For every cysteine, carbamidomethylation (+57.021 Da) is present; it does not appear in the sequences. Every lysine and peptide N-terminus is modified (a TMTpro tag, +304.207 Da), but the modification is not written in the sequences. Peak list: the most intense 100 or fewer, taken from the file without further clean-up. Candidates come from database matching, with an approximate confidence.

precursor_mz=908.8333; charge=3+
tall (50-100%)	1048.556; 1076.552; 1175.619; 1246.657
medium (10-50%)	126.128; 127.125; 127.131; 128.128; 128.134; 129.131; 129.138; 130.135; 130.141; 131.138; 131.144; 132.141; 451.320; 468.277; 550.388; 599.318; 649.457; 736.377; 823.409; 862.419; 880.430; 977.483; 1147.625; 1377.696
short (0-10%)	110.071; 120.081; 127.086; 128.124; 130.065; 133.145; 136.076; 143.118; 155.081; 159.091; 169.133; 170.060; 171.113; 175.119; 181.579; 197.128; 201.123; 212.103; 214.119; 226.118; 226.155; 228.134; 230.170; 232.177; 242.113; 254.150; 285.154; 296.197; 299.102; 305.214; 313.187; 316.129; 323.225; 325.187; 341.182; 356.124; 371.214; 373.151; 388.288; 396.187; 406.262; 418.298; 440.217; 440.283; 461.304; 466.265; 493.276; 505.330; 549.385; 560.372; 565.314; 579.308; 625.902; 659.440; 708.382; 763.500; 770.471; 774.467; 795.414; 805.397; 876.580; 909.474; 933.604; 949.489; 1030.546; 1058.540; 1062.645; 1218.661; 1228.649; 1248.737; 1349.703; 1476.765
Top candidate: YMHSGPVVAMVWEGLNVVK - high, 99%
Molecular formula: C113[13C]14H200N26[15N]4O31S2
Precursor error: -0.3 ppm
Backbone bonds with an ion: 18 of 18
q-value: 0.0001
Measured neutral mass: 2723.478 Da
Matched peaks:
451.320  y(1)
550.388  y(2)
649.457  y(3)
763.500  y(4)
876.580  y(5)
933.604  y(6)
1062.645  y(7)
1248.737  y(8)
468.277  b(1)
599.318  b(2)
736.377  b(3)
823.409  b(4)
880.430  b(5)
977.483  b(6)
1076.552  b(7)
1175.619  b(8)
1246.657  b(9)
1377.696  b(10)
1476.765  b(11)
805.397  b(4)-H2O
862.419  b(5)-H2O
1058.540  b(7)-H2O
579.308  b(8)-H2O++
1228.649  b(9)-H2O
440.283  a(1)
708.382  a(3)
795.414  a(4)
949.489  a(6)
1048.556  a(7)
1147.625  a(8)
1218.661  a(9)
1349.703  a(10)
127.086  int GP-CO
143.118  int VA-CO
155.081  int GP
169.133  int PV-CO
171.113  int VA
197.128  int PV
214.119  int NV
228.134  int LN
242.113  int SGP
254.150  int GPV
285.154  int GLN
296.197  int PVV
313.187  int NVV
316.129  int WE
341.182  int SGPV
373.151  int WEG
110.071  immonium H
136.076  immonium Y
159.091  immonium W
305.214  tag ion
126.128  tag reporter
127.125  tag reporter
127.131  tag reporter
128.124  tag reporter
128.128  tag reporter
128.134  tag reporter
129.131  tag reporter
129.138  tag reporter
130.135  tag reporter
130.141  tag reporter
131.138  tag reporter
131.144  tag reporter
132.141  tag reporter
133.145  tag reporter

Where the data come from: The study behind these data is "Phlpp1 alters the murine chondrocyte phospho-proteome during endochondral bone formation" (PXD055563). This sample is of Mus musculus origin. Recorded for this sample: material: chondrocytes; extract: total protein (unenriched); fraction: 08. Digested with trypsin. Measured on Orbitrap Fusion Lumos.